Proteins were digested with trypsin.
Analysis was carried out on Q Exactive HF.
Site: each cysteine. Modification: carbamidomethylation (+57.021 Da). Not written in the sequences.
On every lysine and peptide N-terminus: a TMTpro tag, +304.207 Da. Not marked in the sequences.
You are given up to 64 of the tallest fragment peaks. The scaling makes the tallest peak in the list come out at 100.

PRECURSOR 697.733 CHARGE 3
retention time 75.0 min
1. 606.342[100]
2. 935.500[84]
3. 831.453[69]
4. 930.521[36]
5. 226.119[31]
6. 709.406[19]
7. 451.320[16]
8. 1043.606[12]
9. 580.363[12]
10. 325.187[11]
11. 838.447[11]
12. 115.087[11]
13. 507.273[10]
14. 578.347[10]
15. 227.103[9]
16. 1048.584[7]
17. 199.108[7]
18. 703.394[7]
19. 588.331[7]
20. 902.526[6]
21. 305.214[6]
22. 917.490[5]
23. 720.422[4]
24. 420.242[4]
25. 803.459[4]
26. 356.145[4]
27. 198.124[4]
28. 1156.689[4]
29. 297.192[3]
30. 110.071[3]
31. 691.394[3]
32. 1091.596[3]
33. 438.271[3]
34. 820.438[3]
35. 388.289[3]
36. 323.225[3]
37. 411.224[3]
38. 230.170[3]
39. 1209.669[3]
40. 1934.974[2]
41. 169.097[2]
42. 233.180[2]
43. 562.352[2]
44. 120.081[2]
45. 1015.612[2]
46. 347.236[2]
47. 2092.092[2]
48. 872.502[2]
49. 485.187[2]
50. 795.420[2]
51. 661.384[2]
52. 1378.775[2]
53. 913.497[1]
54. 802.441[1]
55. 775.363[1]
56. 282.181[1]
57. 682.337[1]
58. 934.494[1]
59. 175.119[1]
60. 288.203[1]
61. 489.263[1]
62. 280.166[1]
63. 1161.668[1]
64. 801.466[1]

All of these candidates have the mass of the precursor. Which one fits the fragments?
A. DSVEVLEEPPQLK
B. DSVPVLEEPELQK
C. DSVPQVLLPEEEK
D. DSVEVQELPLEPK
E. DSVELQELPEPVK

Answer: C

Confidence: almost certain, 99%
Fragment assignments: {"198.124": "int PQ-CO", "199.108": "int PE-CO", "226.119": "int PQ", "227.103": "int PE", "305.214": "cleaved tag", "325.187": "int VPQ", "356.145": "int PEE", "420.242": "b1+", "438.271": "int PQVL", "451.320": "y1+", "485.187": "int PEEE", "489.263": "b2-H2O+", "507.273": "b2+", "562.352": "y2-H2O+", "578.347": "a3+", "580.363": "y2+", "588.331": "b3-H2O+", "606.342": "b3+", "691.394": "y3-H2O+", "703.394": "b4+", "709.406": "y3+", "803.459": "a5+", "820.438": "y4-H2O+", "831.453": "b5+", "838.447": "y4+", "902.526": "a6+", "913.497": "b6-NH3+", "917.490": "y5-H2O+", "930.521": "b6+", "935.500": "y5+", "1015.612": "a7+", "1043.606": "b7+", "1048.584": "y6+", "1156.689": "b8+", "1161.668": "y7+"}